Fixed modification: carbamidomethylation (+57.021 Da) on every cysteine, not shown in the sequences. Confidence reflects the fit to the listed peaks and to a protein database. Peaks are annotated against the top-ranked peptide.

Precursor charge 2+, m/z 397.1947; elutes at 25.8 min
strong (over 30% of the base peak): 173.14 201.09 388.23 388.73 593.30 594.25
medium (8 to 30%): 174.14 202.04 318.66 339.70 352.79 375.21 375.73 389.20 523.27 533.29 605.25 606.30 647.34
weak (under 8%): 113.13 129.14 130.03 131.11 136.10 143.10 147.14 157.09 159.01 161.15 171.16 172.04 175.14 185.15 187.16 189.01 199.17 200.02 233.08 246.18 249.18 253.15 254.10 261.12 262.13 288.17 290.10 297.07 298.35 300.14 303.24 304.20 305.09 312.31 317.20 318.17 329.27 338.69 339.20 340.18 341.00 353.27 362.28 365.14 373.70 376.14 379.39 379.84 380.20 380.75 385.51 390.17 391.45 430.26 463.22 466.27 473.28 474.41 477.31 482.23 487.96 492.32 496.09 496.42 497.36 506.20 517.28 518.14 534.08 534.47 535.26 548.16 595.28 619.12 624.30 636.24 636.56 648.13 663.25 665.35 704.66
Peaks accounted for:
246.18,y2
375.21,y3
593.30,y5
201.09,b2
288.17,b3
548.16,b5
173.14,a2
388.23,p-H2O(2+)
Peptide candidates:
#1 SLSMEAR, probability 90%
PTMs: none
Chemical formula: C31H56N10O12S
Calculated monoisotopic mass: 792.3800 Da
Error: -6.5 ppm
Explained intensity: 35%
Cleavages seen: 4 of 6
From protein: 3-isopropylmalate dehydratase (AB1Y20_018241, A0AB34JRF4)
Location: 442-448
Taxon: Prymnesium parvum
Precursor neutral mass: 792.375 Da
Residues whose order the peaks leave open: S1-L2, A6-R7

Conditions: The sample was sourced from Prymnesium parvum. Sample conditions: strain: 12B1; material: lyophilized cell pellet; extract: tryptic peptides (urea/SDS lysate). Protein cleavage by trypsin. Instrument: Orbitrap Fusion (fragmentation by CID). MS2 resolution: low (0.5 m/z tolerance).